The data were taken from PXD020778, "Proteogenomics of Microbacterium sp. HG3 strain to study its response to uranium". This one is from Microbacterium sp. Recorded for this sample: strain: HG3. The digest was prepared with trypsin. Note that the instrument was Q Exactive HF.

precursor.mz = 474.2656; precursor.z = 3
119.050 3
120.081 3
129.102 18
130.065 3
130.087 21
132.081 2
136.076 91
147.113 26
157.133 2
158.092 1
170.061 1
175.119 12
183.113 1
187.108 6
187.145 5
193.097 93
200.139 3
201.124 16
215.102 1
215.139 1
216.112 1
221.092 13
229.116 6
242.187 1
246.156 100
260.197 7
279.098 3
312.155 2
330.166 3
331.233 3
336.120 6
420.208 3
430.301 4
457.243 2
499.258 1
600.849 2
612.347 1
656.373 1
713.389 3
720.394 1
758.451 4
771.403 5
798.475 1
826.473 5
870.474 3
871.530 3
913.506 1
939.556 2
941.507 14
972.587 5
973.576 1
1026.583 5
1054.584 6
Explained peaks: y_1 at 147.113 | y_2 at 260.197 | y_3 at 331.233 | y_4 at 430.301 | y_7 at 758.451 | y_8 at 871.530 | y_9 at 972.587 | y_11^2+ at 600.849 | b_2 at 221.092 | b_3 at 336.120 | y_1-H2O at 129.102 | y_1-NH3 at 130.087 | y_2-H2O at 242.187 | a_2 at 193.097 | int. DV-CO at 187.108 | int. LT-CO at 187.145 | int. DV at 215.102 | int. LT at 215.139 | int. YD at 279.098 | int. DLT-H2O at 312.155 | int. DLT at 330.166 | Imm-Y at 136.076
Sequence: GYDLTLGRDVAIK
How sure: firm, 99%
Modified residues: none
Chemical formula: C63H105N17O20
Calculated mass: 1419.7722 Da
Cleavages seen: 9 of 12
Precursor neutral mass: 1419.775 Da
Residues whose order the peaks leave open: G1-Y2, G7-D9